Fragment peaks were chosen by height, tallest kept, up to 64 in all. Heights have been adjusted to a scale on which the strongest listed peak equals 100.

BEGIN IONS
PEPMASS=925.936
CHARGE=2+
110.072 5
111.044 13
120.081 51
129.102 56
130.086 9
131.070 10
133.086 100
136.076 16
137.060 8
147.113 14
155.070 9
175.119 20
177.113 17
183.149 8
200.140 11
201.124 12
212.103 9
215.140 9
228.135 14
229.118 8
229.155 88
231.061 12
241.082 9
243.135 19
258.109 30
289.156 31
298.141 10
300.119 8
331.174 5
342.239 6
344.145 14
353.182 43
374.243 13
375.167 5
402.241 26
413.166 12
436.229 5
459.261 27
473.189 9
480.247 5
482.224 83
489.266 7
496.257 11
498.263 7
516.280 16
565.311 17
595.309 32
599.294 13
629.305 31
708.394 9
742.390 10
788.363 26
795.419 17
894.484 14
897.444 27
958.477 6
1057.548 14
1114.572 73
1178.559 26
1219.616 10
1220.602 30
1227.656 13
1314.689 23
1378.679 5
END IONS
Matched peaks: 120.08 [imm(F)], 136.08 [imm(Y)], 175.12 [y1], 231.06 [b2], 344.15 [b3], 436.23 [y3], 473.19 [b4], 599.29 [y4], 795.42 [y6-CH4SO], 894.48 [y7-CH4SO], 958.48 [y7], 1057.55 [y8-CH4SO], 1114.57 [y9-CH4SO], 1178.56 [y9], 1227.66 [y10-CH4SO], 1314.69 [y11-CH4SO], 1378.68 [y11]
Shortlist:
- DDLESLGYVLM[Oxidation]YFNR, 90%
PTMs: oxidation on M11
Molecular formula: C83H123N19O27S
Calculated mass: 1849.8557 Da
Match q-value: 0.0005
Observed mass: 1849.857 Da
Order not fixed by the main ion series: S5-L6, G7-Y8, V9-M11, F13-N14

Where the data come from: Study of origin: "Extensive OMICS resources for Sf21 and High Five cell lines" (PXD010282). Organisms in this study: Spodoptera frugiperda and Trichoplusia ni. Protease: trypsin. Where isotope peaks gave a fragment's charge, it was converted to its singly charged m/z.